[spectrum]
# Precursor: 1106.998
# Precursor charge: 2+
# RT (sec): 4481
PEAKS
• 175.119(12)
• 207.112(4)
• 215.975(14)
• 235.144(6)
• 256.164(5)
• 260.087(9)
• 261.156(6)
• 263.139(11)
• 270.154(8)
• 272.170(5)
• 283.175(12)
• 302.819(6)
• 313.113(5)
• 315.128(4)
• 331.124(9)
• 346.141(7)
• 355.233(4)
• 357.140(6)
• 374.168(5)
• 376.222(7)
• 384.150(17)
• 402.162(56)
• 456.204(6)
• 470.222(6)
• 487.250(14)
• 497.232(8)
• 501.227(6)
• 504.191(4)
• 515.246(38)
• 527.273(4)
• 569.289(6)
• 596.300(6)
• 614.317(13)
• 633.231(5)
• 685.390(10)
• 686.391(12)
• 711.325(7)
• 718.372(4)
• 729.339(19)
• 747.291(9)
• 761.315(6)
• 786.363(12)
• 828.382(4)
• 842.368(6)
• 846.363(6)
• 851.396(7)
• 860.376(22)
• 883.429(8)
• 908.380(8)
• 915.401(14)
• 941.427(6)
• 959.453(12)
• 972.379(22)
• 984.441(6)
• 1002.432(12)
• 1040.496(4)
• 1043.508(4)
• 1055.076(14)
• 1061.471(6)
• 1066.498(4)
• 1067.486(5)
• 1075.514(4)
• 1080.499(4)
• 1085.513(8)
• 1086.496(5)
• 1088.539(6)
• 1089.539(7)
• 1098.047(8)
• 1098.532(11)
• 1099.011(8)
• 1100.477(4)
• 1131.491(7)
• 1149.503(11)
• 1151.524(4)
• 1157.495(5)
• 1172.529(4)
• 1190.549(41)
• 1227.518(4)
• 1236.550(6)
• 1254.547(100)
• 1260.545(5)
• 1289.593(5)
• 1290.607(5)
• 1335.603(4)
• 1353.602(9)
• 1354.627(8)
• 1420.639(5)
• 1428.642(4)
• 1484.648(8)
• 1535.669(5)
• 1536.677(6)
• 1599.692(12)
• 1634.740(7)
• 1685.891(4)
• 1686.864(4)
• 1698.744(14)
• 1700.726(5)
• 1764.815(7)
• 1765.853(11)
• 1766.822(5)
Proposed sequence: SGDAAIVDMVPGKPM[Oxidation]C[Carbamidomethyl]VESFS
Estimated probability: 0.95
Calculated monoisotopic mass: 2211.9850 Da; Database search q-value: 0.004; Precursor neutral mass: 2211.981 Da; Specificity: one end was not made by the enzyme
Fragment matches:
- internal AAI, 256.164
- b3+, 260.087
- internal PGK, 283.175
- b4-H2O+, 313.113
- internal GDAA, 315.128
- b4+, 331.124
- internal VDM, 346.141
- internal AAIV, 355.233
- a5+, 374.168
- b5-H2O+, 384.150
- b5+, 402.162
- a6+, 487.250
- b6-H2O+, 497.232
- internal PM[Oxidation]C[Carbamidomethyl]V, 504.191
- b6+, 515.246
- b7-H2O+, 596.300
- b7+, 614.317
- b8-H2O+, 711.325
- b8+, 729.339
- b9-H2O+, 842.368
- b9+, 860.376
- y8-CH4SO+, 908.380
- b10-H2O+, 941.427
- b10+, 959.453
- y8+, 972.379
- y9+, 1100.477
- y10+, 1157.495
- y11-CH4SO+, 1190.549
- y11-H2O+, 1236.550
- y11+, 1254.547
- y12-H2O+, 1335.603
- y12+, 1353.602
- y13+, 1484.648
- y14+, 1599.692
- y15+, 1698.744

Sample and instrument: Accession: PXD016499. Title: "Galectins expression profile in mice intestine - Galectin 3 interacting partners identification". Sampled organism(s): Mus musculus. Sample conditions: strain: C57BL/6; material: jejunum enterocytes. Digestion was done with trypsin. Tandem mass spectra were obtained by HCD.